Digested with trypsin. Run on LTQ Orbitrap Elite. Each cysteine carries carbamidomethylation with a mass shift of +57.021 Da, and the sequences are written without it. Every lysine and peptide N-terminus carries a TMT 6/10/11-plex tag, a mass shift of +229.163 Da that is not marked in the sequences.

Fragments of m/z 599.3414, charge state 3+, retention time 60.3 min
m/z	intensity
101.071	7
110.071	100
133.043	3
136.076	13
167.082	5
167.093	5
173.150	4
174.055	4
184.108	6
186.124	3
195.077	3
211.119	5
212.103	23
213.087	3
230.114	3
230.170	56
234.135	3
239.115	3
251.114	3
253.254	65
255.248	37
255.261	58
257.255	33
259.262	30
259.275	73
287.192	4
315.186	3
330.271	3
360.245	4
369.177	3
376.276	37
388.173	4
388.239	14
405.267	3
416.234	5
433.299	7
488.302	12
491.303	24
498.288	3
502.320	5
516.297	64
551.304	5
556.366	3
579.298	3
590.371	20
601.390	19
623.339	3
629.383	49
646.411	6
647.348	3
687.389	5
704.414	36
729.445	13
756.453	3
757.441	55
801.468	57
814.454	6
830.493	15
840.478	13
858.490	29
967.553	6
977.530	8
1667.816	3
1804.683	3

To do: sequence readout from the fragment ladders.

The neutral mass is 1795.002 Da for the 3+ precursor at m/z 599.3414.

y-ion series, C-terminus onward, starting at 19.018 (water plus a proton):
y1 376.276: +357.258 = K(+229.16)
y2 491.303: +115.027 = D
y3 590.371: +99.068 = V
y4 704.414: +114.043 = N
y5 801.468: +97.054 = P
From the last y ion to the intact peptide (MH+): 994.54 = an open gap

b ladder (N-terminus first), start = proton (1.007):
b1 287.192: +286.185 = G with the terminal +229.16
b2 388.239: +101.047 = T
b3 516.297: +128.058 = Q
b4 629.383: +113.086 = L/I
b5 757.441: +128.058 = Q
b6 858.490: +101.049 = T

Given the precursor mass, the b ion at 858.490 and the y ion at 801.468 break bonds that are 137.06 apart: H

The peptide comes out as GTQLQTHPNVDK, calculated mass 1794.999 Da. The mass differences alone cannot distinguish L from I.

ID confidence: 0.99
Fragment assignments:
- y1, 376.276
- y2, 491.303
- y3, 590.371
- y4, 704.414
- y5, 801.468
- b1, 287.192
- b2, 388.239
- b3, 516.297
- b4, 629.383
- b5, 757.441
- b6, 858.490
- y4-NH3, 687.389
- b3-H2O, 498.288
- b6-H2O, 840.478
- b7-H2O, 977.530
- a2, 360.245
- a3, 488.302
- a4, 601.390
- a5, 729.445
- a6, 830.493
- internal PN-CO, 184.108
- internal TH-CO, 211.119
- internal PN, 212.103
- internal TQ, 230.114
- internal TH, 239.115
- immonium Q, 101.071
- immonium H, 110.071
- tag ion, 230.170